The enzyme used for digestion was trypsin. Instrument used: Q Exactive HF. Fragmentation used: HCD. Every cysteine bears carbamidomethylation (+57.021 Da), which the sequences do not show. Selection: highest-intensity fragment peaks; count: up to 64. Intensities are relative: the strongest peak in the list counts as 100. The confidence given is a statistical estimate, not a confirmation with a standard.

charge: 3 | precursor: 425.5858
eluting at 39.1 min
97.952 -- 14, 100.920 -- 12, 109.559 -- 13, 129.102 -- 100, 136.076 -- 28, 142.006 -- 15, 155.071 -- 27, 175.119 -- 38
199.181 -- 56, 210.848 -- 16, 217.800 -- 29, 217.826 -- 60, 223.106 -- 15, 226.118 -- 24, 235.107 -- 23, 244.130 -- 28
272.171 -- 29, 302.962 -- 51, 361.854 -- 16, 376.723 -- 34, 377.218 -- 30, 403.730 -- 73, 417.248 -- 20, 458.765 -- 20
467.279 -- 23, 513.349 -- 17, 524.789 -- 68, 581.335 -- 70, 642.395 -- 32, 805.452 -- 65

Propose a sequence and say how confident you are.
IIDKYEKIPR, probability 99%

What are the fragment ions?
136.08 [Imm-Y], 175.12 [y1], 199.18 [a2], 244.13 [int DK], 272.17 [y2], 458.77 [y7-NH3^2+], 467.28 [y7^2+], 513.35 [y4], 524.79 [y8^2+], 581.34 [y9^2+], 642.40 [y5], 805.45 [y6]

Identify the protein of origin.
Nucleolar complex protein 3 homolog (NOC3L, Q8WTT2), residues 130 to 139.

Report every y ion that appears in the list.
y1, y2, y4, y5, y6, y7, y8 and y9.

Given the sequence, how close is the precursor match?
m/z (calc) = 425.5871; error = -3.0 ppm.

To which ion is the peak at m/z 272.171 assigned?
Ion: y2. m/z: 272.171. Corresponds to the last 2 residues (PR), charge 1+.